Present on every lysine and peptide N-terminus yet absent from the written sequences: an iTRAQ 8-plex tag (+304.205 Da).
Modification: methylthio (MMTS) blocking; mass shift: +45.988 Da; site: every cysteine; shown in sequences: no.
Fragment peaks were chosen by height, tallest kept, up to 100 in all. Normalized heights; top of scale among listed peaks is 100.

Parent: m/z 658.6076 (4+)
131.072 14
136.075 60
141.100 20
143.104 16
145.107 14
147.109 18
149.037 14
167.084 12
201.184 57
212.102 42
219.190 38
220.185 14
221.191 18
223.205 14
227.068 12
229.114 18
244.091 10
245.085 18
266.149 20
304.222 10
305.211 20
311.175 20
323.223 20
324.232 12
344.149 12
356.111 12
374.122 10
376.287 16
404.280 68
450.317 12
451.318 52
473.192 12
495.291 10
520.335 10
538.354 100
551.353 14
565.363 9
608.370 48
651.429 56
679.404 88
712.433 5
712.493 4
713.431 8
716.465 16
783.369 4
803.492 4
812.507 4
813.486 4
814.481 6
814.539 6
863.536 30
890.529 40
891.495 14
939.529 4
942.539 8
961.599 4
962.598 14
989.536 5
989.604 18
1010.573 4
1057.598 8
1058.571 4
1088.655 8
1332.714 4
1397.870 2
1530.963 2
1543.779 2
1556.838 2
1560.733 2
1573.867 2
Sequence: VFGAPNVVEDEIDQYLSK (confident)
Molecular formula: C105[13C]14H187N27[15N]2O37
Calculated monoisotopic mass: 2630.4053 Da
Error: -1.5 ppm
Intensity explained: 50%
Protein's organism: Homo sapiens
Measured neutral mass: 2630.401 Da
Matched peaks: 538.354 [y2]; 679.404 [b4]; 404.280 [b1]; 136.075 [Y immonium]; 651.429 [y3]; 451.318 [y1]; 608.370 [b3]; 212.102 [internal PN]; 305.211 [whole tag]; 376.287 [a1]; 551.353 [b2]; 356.111 [internal EDE-H2O]; 244.091 [internal DQ]; 374.122 [internal EDE]; 520.335 [y2-H2O]; 942.539 [y5]; 1057.598 [y6]; 1088.655 [b8]; 1332.714 [b10]; 1543.779 [y10]; 1556.838 [b12-H2O]

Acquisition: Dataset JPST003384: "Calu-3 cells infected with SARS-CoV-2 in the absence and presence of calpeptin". Biological source: Homo sapiens. The sample: strain: Calu-3; material: cells. The peptides result from digestion with trypsin. Analysis was carried out on TripleTOF 5600.